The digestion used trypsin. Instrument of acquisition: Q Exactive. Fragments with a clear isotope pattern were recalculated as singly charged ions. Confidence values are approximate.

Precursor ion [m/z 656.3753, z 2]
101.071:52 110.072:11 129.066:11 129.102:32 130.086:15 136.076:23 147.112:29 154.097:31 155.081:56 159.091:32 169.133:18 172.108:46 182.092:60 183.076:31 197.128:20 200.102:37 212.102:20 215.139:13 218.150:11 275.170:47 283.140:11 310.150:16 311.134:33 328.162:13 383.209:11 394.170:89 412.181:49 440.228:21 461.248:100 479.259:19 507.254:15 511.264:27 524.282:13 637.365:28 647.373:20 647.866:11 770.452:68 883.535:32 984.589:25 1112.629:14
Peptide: QAQTLLPVWGAK (confidence 99%)
Mods: none; Theoretical neutral mass: 1310.7347 Da; Precursor mass error: +1.0 ppm; Share of listed intensity explained: 77%; Bond coverage: 8 of 11; Order not fixed by the main ion series: Q1-A2, L6-V8
Peak annotations:
- 461.248: y4
- 770.452: y7
- 182.092: b2-H2O
- 101.071: a1
- 412.181: b4-NH3
- 275.170: y3
- 172.108: a2
- 200.102: b2
- 311.134: b3-NH3
- 159.091: imm(W)
- 883.535: y8
- 129.102: y1-H2O
- 183.076: b2-NH3
- 147.112: y1
- 637.365: b6-H2O
- 511.264: internal-PVWGA
- 984.589: y9
- 440.228: internal-PVWG
- 647.373: precursor-H2O^2+
- 197.128: internal-PV
- 169.133: internal-PV-CO
- 310.150: b3-H2O
- 130.086: y1-NH3
- 1112.629: y10
- 328.162: b3
- 524.282: b5-H2O
- 215.139: internal-TL
- 647.866: precursor-NH3^2+
- 218.150: y2
- 129.066: internal-GA
- 383.209: internal-PVW